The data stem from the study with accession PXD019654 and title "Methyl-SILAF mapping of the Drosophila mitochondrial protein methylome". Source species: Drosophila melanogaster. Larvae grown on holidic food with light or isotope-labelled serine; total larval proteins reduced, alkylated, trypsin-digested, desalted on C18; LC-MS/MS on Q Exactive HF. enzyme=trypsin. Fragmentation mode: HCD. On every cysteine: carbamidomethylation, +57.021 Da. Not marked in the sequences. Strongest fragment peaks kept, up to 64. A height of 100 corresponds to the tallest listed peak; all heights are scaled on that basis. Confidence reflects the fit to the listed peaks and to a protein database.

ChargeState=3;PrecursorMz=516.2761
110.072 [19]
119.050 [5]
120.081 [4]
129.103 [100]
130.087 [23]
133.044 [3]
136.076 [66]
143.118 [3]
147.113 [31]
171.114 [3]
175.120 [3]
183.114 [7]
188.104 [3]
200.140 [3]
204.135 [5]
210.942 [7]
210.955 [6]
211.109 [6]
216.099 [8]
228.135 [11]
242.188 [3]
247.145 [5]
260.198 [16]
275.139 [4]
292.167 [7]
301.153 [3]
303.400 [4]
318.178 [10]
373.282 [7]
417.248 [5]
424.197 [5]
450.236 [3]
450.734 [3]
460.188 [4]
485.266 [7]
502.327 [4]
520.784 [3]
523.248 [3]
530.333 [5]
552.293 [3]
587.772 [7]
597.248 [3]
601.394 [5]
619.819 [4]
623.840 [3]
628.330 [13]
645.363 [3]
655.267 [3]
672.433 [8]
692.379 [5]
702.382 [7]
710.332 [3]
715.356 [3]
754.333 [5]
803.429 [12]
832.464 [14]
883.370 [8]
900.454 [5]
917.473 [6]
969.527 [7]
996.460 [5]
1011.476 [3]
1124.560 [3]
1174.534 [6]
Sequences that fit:
1) YKNTAHCAVEILK: near certain
PTMs: only the fixed ones; Precursor error: +5.9 ppm; Backbone bonds with an ion: 11 of 12; Protein: Citrate transport protein (sea, Q7KSQ0); Taxon: Drosophila melanogaster; Precursor neutral mass: 1545.806 Da; Residues the ladder does not order: N3-T4
Assignments: 110.07 [imm H], 129.10 [y1-H2O], 130.09 [y1-NH3], 133.04 [imm C(cam)], 136.08 [imm Y], 143.12 [AV-CO internal], 147.11 [y1], 171.11 [AV internal], 188.10 [NT-CO internal], 216.10 [NT internal], 242.19 [y2-H2O], 260.20 [y2], 275.14 [b2-NH3], 292.17 [b2], 373.28 [y3], 424.20 [NTAH internal], 460.19 [CAVE internal], 485.27 [y8++], 502.33 [y4], 520.78 [y9++], 523.25 [b9++], 587.77 [b10++], 601.39 [y5], 619.82 [y11-NH3++], 628.33 [y11++], 672.43 [y6], 692.38 [y12++], 715.36 [b6], 832.46 [y7], 969.53 [y8], 1174.53 [b10]
Likely interfering peptide: INTGDLVNGK, 2+, precursor 515.78. Ions: 204.14 [y2], 228.14 [b2], 318.18 [y3], 417.25 [y4], 530.33 [y5], 645.36 [y6], 702.38 [y7], 803.43 [y8], 917.47 [y9]